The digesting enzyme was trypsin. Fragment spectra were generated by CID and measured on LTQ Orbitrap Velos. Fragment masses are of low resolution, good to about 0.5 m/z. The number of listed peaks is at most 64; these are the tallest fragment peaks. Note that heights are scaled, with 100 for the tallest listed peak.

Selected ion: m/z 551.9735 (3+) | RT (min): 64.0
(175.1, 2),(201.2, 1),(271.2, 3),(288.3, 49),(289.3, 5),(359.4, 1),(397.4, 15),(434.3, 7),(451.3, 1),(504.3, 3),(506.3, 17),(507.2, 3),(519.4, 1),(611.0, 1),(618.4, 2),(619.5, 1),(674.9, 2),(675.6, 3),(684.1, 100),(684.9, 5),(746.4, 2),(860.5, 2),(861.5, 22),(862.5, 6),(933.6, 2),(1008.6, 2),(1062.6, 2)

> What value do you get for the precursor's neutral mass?
Take the m/z, subtract 1.00728, multiply what remains by 3, and you get 1652.899 Da.

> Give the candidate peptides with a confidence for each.
1. [iTRAQ8plex]-EVISRFNTPMR (prob. 85%)
2. [iTRAQ8plex]-EALQYFYFLR (prob. 10%)
More than one sequence is compatible with the scan.

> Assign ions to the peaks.
y2-H2O at 288.3, a5 at 861.5, b1 at 434.3, y4 at 504.3, y1 at 175.1, b9++ at 674.9, y8 at 1008.6

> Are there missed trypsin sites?
The count is 1, after R5.

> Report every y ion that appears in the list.
y1, y4 and y8.

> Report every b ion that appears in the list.
b1 and b9.

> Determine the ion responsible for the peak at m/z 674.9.
The ion at m/z 674.9 is b9++, corresponding to the first 9 residues (EVISRFNTP), charge 2+.